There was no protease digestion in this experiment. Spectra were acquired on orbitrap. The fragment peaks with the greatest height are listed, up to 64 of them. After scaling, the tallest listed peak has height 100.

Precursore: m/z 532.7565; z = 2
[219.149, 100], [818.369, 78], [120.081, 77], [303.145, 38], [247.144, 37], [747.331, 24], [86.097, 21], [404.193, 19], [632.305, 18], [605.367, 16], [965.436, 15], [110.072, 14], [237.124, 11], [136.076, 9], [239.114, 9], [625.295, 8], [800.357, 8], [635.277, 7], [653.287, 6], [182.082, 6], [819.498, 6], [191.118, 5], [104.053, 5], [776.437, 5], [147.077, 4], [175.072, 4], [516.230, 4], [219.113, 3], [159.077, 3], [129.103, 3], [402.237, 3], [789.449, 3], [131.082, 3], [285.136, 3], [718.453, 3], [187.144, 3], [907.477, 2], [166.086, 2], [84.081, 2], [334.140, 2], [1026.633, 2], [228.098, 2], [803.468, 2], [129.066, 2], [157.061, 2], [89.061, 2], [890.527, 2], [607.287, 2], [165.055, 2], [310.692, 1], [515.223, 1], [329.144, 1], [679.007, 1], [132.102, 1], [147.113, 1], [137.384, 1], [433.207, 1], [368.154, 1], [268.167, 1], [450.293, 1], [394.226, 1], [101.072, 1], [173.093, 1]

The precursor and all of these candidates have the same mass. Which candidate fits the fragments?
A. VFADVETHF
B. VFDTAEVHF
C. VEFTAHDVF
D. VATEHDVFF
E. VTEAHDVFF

It is A, VFADVETHF.

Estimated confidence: almost certain, 99%
Peak annotations: 219.149: a2; 818.369: y7; 120.081: immonium F; 303.145: y2; 247.144: b2; 747.331: y6; 404.193: y3; 632.305: y5; 965.436: y8; 110.072: immonium H; 239.114: internal TH; 800.357: y7-H2O; 191.118: internal FA-CO; 219.113: internal FA; 285.136: y2-H2O; 166.086: y1; 334.140: internal FAD; 515.223: y4-H2O; 433.207: b4; 368.154: internal ETH